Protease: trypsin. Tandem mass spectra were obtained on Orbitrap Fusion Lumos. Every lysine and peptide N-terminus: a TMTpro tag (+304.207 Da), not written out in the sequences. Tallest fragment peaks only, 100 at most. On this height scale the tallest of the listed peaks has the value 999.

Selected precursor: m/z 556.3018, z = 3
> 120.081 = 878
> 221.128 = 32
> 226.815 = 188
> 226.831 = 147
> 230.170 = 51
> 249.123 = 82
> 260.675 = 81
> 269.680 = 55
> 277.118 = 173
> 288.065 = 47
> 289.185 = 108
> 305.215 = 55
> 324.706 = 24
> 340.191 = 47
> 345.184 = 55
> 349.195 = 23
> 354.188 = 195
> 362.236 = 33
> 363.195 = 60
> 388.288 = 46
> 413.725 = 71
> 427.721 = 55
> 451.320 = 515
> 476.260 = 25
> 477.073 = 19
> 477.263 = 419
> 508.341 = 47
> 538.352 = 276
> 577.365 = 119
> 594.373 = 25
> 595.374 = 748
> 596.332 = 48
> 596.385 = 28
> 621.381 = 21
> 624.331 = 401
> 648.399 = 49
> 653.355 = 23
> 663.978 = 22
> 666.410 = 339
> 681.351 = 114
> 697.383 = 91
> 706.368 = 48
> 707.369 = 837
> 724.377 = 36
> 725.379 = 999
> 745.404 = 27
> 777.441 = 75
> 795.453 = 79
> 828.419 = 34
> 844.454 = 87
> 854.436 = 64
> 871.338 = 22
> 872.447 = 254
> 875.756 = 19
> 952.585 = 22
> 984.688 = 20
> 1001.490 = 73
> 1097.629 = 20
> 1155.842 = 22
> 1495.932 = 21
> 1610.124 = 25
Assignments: 451.320: y1 | 538.352: y2 | 269.680: y2^2+ | 595.374: y3 | 666.410: y4 | 795.453: y5 | 362.236: b1 | 477.263: b2 | 624.331: b3 | 725.379: b4 | 872.447: b5 | 1001.490: b6 | 260.675: y2-H2O^2+ | 577.365: y3-H2O | 289.185: y3-H2O^2+ | 648.399: y4-H2O | 324.706: y4-H2O^2+ | 777.441: y5-H2O | 707.369: b4-H2O | 854.436: b5-H2O | 596.332: a3 | 697.383: a4 | 844.454: a5 | 221.128: int. FT-CO | 249.123: int. FT | 277.118: int. FE | 120.081: F immonium | 305.215: cleaved tag
Top candidate: GDFTFEAGSK - very strong
Monoisotopic mass: 1665.8859 Da; Precursor mass error: -1.4 ppm; Backbone bonds with an ion: 9 of 9; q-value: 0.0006